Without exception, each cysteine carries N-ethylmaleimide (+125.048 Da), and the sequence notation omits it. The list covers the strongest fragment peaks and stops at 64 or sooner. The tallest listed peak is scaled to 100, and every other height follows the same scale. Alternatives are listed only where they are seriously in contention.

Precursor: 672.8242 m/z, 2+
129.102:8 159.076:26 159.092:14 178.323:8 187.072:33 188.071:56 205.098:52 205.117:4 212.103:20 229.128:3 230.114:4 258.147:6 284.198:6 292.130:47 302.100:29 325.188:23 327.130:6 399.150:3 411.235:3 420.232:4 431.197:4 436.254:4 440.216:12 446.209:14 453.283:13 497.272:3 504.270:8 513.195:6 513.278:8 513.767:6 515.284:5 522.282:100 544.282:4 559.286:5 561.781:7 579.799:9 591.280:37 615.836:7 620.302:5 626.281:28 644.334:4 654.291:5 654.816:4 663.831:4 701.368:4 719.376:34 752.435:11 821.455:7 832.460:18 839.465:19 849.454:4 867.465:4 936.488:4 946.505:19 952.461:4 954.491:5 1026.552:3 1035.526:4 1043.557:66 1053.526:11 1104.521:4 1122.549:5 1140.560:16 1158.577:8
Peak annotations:
| m/z | ion |
|---|---|
| 159.076 | a2+ |
| 159.092 | imm(W) |
| 187.072 | b2+ |
| 205.098 | y1+ |
| 212.103 | int(PN) |
| 292.130 | y2+ |
| 302.100 | b3+ |
| 325.188 | int(PNL) |
| 327.130 | int(DPN) |
| 399.150 | b4+ |
| 440.216 | int(DPNL) |
| 453.283 | int(PNLK) |
| 513.195 | b5+ |
| 513.278 | y9-H2O++ |
| 513.767 | y9-NH3++ |
| 522.282 | y9++ |
| 561.781 | b11-H2O++ |
| 579.799 | y10++ |
| 591.280 | y5+ |
| 626.281 | b6+ |
| 701.368 | y6-H2O+ |
| 719.376 | y6+ |
| 832.460 | y7+ |
| 946.505 | y8+ |
| 1035.526 | b10-H2O+ |
| 1043.557 | y9+ |
| 1053.526 | b10+ |
| 1122.549 | b11-H2O+ |
| 1140.560 | b11+ |
| 1158.577 | y10+ |
Best match: DADPNLKPTTSW
Assignment confidence: confident, 99%
Molecular formula: C59H89N15O21
Theoretical neutral mass: 1343.6357 Da
Precursor mass error: -1.4 ppm
Backbone bonds with an ion: 8 of 11
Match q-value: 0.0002
Species: Rhodotorula toruloides
Peptide ends: one end was not made by the enzyme
Order not fixed by the main ion series: D1-A2, P8-T10

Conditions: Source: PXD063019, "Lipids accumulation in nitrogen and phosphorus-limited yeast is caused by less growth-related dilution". The study's record names Yarrowia lipolytica and Rhodotorula toruloides. The enzyme used for digestion was trypsin. The method of fragmentation was HCD.